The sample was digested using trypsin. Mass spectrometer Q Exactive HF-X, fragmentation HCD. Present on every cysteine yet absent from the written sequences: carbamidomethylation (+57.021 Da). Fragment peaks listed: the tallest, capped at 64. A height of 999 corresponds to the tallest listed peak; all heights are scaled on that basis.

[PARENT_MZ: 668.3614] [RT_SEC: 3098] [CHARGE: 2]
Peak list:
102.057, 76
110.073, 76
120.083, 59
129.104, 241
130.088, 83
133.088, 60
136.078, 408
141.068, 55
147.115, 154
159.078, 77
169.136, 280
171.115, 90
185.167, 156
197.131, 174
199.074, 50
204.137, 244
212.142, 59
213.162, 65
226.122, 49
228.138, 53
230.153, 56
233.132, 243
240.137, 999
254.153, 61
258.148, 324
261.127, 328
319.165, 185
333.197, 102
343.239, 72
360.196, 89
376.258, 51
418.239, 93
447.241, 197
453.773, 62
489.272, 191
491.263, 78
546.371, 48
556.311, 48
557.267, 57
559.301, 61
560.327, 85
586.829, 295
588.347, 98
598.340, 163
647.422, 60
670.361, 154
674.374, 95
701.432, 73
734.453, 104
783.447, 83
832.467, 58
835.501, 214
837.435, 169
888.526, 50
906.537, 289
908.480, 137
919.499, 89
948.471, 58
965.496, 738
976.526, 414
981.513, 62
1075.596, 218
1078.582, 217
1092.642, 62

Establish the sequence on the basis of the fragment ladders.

The precursor ion at m/z 668.3614 carries charge 2+, so its neutral mass is 1334.708 Da.

y ladder, read from the C-terminal end, beginning with water plus a proton (19.018):
y1 147.115: +128.097 = K
y2 204.137: +57.022 = G
y3 319.165: +115.028 = D
y4 418.239: +99.074 = V
y5 489.272: +71.033 = A
y6 588.347: +99.075 = V
y7 701.432: +113.085 = L/I
y8 832.467: +131.035 = M
y9 919.499: +87.032 = S
y10 976.526: +57.027 = G
y11 1075.596: +99.070 = V
Interval from the last y ion to the full peptide (MH+): 260.12 = a gap consistent with L/I + M(+15.99), or P + Y

b series, reading in from the N-terminus, initial value a proton (1.007):
b2 261.127: +260.120 = a gap consistent with L/I + M(+15.99), or P + Y
b3 360.196: +99.069 = V

Partial sequence: [260.120 Da]VGSMLVAVDGK. L stands for leucine or isoleucine, which have the same mass.

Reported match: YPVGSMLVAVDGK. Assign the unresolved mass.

260.120: YP, 260.116 by calculation
Calculated mass 1334.690 Da; observed 1334.708 Da.

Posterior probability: 99%
Peak labels: {"129.104": "y(1)-H2O", "130.088": "y(1)-NH3", "136.078": "immonium Y", "147.115": "y(1)", "204.137": "y(2)", "233.132": "a(2)", "254.153": "PVG internal", "261.127": "b(2)", "319.165": "y(3)", "360.196": "b(3)", "418.239": "y(4)", "489.272": "y(5)", "586.829": "y(12)(2+)", "588.347": "y(6)", "701.432": "y(7)", "832.467": "y(8)", "919.499": "y(9)", "976.526": "y(10)", "1075.596": "y(11)"}
Probable co-eluting peptide: GTVIGAYNLNWK, charge 2, m/z 668.37; its peaks: b(2) 159.078, b(3) 258.148, y(2) 333.197, y(3) 447.241, y(4) 560.327, y(5) 674.374, y(6) 837.435, y(7) 908.480, y(8) 965.496, y(9) 1078.582